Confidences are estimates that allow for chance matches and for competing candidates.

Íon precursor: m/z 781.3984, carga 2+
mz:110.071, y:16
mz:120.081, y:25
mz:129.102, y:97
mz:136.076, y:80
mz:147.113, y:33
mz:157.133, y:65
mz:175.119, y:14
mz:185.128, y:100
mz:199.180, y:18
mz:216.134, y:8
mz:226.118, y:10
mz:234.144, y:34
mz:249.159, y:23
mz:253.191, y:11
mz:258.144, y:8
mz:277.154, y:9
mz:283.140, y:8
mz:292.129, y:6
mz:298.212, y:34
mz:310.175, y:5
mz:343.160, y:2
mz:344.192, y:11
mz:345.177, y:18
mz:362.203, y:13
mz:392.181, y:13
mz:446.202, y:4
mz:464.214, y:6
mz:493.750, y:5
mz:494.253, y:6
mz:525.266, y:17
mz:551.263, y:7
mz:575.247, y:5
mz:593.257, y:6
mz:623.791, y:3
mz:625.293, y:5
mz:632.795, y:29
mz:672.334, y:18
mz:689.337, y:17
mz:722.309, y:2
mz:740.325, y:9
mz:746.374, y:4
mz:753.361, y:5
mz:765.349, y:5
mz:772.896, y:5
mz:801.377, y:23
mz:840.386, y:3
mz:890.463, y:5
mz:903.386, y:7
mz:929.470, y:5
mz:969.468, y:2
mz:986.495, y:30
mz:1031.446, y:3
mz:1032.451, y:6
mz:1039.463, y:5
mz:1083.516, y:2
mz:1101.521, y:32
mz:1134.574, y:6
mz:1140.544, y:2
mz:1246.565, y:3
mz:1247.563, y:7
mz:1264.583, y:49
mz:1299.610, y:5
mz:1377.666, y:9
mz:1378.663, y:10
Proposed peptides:
- ALIYDGKEFYQSK - 0.99
Mods: none | Precursor error: -0.1 ppm | Explained intensity: 84% | Backbone bonds with an ion: 11 of 12
Assigned peaks: immonium F (120.081); y1-H2O (129.102); immonium Y (136.076); y1 (147.113); a2 (157.133); b2 (185.128); y2-H2O (216.134); y2 (234.144); int IY-CO (249.159); int KE (258.144); int IY (277.154); int YQ (292.129); b3 (298.212); y3-H2O (344.192); y3-NH3 (345.177); y3 (362.203); int IYD (392.181); int YDGK (464.214); y8++ (493.750); y8++ M+1 (494.253); y4 (525.266); y9++ (551.263); y10-H2O++ (623.791); y10++ (632.795); y5 (672.334); y11++ (689.337); y6 (801.377); b8 (890.463); y7 (929.470); y8-NH3 (969.468); y8 (986.495); y9-H2O (1083.516); y9 (1101.521); y10-H2O (1246.565); y10-NH3 (1247.563); y10 (1264.583); y11 (1377.666); y11 M+1 (1378.663)

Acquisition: Peptides were generated by digestion with trypsin. The data come from Q Exactive HF.